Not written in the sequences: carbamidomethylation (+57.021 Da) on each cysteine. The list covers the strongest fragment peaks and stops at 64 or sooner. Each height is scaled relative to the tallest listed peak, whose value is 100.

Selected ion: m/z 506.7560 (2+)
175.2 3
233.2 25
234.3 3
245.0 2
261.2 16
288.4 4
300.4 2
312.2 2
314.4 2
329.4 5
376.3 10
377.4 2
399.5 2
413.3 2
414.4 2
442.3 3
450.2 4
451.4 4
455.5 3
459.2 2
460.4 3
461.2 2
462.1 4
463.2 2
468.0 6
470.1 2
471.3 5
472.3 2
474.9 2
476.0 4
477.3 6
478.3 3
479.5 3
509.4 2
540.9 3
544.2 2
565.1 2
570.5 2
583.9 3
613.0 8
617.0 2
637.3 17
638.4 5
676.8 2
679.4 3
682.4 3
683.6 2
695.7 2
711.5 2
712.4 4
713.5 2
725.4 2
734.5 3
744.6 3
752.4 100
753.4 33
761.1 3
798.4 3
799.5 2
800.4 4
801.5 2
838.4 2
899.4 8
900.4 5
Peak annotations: 175.2 [y1]; 233.2 [a2]; 261.2 [b2]; 288.4 [y2]; 376.3 [b3]; 377.4 [b3 isotope]; 451.4 [y3]; 477.3 [a4]; 637.3 [y5]; 638.4 [y5 isotope]; 725.4 [b6]; 734.5 [y6-H2O]; 752.4 [y6]; 753.4 [y6 isotope]; 838.4 [b7]; 899.4 [y7]; 900.4 [y7 isotope]
Interpretation: LFDEGYIR
Assignment confidence: 99%
Could also be: none found
Modified residues: none | Elemental formula: C47H69N11O14 | Monoisotopic mass: 1011.5025 Da | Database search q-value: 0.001 | Protein: Aspartyl/asparaginy/proline hydroxylase domain-containing protein (PP_4570, Q88E96) | Position in protein: 87-94 | Taxon: Pseudomonas putida | Neutral mass: 1011.497 Da

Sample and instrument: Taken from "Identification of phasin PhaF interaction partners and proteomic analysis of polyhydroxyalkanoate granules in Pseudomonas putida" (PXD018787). The sample was prepared from Pseudomonas putida KT2440. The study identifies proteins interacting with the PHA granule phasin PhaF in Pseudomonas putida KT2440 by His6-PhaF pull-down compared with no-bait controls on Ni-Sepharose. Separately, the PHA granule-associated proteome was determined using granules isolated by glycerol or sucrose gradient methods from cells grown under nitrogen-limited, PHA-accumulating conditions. The sample: strain: KT2440; material: PHA granules; medium: M63 nitrogen-limited minimal medium with 15 mM sodium octanoate; time: 24 hours; extract: sucrose gradient granule isolation. The proteins underwent trypsin digestion. Which instrument and fragmentation? LTQ Orbitrap Velos and CID. Fragment masses are of low resolution, good to about 0.5 m/z.